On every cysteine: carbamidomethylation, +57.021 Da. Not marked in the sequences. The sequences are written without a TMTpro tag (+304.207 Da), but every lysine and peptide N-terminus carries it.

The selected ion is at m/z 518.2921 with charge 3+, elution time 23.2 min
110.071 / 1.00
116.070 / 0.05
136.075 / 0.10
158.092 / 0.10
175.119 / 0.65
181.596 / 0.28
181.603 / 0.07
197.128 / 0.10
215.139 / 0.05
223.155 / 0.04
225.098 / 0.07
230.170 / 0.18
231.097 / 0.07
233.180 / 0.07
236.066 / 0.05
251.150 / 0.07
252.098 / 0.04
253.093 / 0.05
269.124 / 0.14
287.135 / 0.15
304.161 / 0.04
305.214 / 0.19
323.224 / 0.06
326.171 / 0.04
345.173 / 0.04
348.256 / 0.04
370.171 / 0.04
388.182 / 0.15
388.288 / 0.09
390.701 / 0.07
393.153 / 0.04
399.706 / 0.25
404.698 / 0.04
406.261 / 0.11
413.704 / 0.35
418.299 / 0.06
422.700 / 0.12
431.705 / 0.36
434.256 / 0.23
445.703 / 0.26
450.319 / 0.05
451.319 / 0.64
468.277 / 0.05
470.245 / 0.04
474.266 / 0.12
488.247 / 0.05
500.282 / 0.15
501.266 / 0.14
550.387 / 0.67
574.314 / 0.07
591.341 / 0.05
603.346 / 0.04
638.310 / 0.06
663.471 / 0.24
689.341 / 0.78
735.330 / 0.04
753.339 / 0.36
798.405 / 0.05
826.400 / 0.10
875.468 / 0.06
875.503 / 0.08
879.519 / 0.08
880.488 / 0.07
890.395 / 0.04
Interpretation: EM[Oxidation]GDHLVK 0.99
Elemental formula: C55[13C]14H115N13[15N]4O20S
Bond coverage: 6 of 7
Source protein: 4-hydroxyphenylpyruvate dioxygenase (Hpd, P49429)
Species: Mus musculus
Precursor neutral mass: 1551.854 Da
Order not fixed by the main ion series: M2-G3
Marked peaks:
110.071 / 1.00 imm H
116.070 / 0.05 ?
136.075 / 0.10 ?
158.092 / 0.10 ?
175.119 / 0.65 ?
181.596 / 0.28 ?
181.603 / 0.07 ?
197.128 / 0.10 ?
215.139 / 0.05 ?
223.155 / 0.04 ?
225.098 / 0.07 ?
230.170 / 0.18 ?
231.097 / 0.07 ?
233.180 / 0.07 ?
236.066 / 0.05 ?
251.150 / 0.07 ?
252.098 / 0.04 ?
253.093 / 0.05 ?
269.124 / 0.14 ?
287.135 / 0.15 ?
304.161 / 0.04 ?
305.214 / 0.19 intact tag
323.224 / 0.06 ?
326.171 / 0.04 ?
345.173 / 0.04 ?
348.256 / 0.04 ?
370.171 / 0.04 ?
388.182 / 0.15 ?
388.288 / 0.09 ?
390.701 / 0.07 ?
393.153 / 0.04 ?
399.706 / 0.25 ?
404.698 / 0.04 ?
406.261 / 0.11 a1
413.704 / 0.35 ?
418.299 / 0.06 ?
422.700 / 0.12 ?
431.705 / 0.36 ?
434.256 / 0.23 b1
445.703 / 0.26 b5++
450.319 / 0.05 ?
451.319 / 0.64 y1
468.277 / 0.05 ?
470.245 / 0.04 ?
474.266 / 0.12 ?
488.247 / 0.05 ?
500.282 / 0.15 ?
501.266 / 0.14 ?
550.387 / 0.67 y2
574.314 / 0.07 b3-CH4SO
591.341 / 0.05 ?
603.346 / 0.04 ?
638.310 / 0.06 b3
663.471 / 0.24 y3
689.341 / 0.78 b4-CH4SO
735.330 / 0.04 b4-H2O
753.339 / 0.36 b4
798.405 / 0.05 ?
826.400 / 0.10 b5-CH4SO
875.468 / 0.06 ?
875.503 / 0.08 ?
879.519 / 0.08 ?
880.488 / 0.07 ?
890.395 / 0.04 b5

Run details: Origin (species): Mus musculus. Mouse liver proteins digested with trypsin, peptides labelled with TMTpro 16-plex, pooled 1:1 across channels, C18 SPE; Orbitrap Eclipse LC-MS with hrMS2, SPS-MS3 or RTS-MS3 acquisition, with or without FAIMS. Experimental condition: material: liver; mixed channels: liver from 8 mouse strains (129S1/SvImJ, A/J, C57BL/6J, CAST/EiJ, NOD/ShiLtJ, NZO/HlLtJ, PWK/PhJ, WSB/EiJ). Proteolysis: trypsin. Which instrument and fragmentation? Orbitrap Eclipse and HCD.